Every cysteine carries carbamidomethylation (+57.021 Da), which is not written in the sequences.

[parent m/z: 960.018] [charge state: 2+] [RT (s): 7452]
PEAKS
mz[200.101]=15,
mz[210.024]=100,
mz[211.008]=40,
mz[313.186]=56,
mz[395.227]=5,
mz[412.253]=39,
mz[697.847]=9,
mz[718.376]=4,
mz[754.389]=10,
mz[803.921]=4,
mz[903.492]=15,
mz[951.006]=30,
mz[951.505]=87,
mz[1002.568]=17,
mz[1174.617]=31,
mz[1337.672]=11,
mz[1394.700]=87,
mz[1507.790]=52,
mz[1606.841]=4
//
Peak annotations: 718.376 is y7; 903.492 is y9; 1002.568 is y10; 1174.617 is y12; 1337.672 is y13; 1394.700 is y14; 697.847 is y14^2+; 1507.790 is y15; 754.389 is y15^2+; 1606.841 is y16; 803.921 is y16^2+; 200.101 is b2; 313.186 is b3; 412.253 is b4; 395.227 is b4-NH3; 951.006 is precursor-H2O^2+; 951.505 is precursor-NH3^2+
Putative peptide: QALVIGYGDVGKGSAQSLR (high)
Chemical formula: C83H139N25O27; Calculated mass: 1918.0272 Da; Intensity explained: 77%; Backbone bonds with an ion: 9 of 18; Protein match: Adenosylhomocysteinase (ahcY, A5WA09); Position in protein: 223-241; Observed mass: 1918.021 Da; Residues the ladder does not order: Q1-A2, G8-D9, G11-K12, G13-R19

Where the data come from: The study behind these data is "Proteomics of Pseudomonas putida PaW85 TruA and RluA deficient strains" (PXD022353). Material from Pseudomonas putida KT2440 was analysed. The proteins were cleaved with trypsin. Spectra from LTQ Orbitrap XL.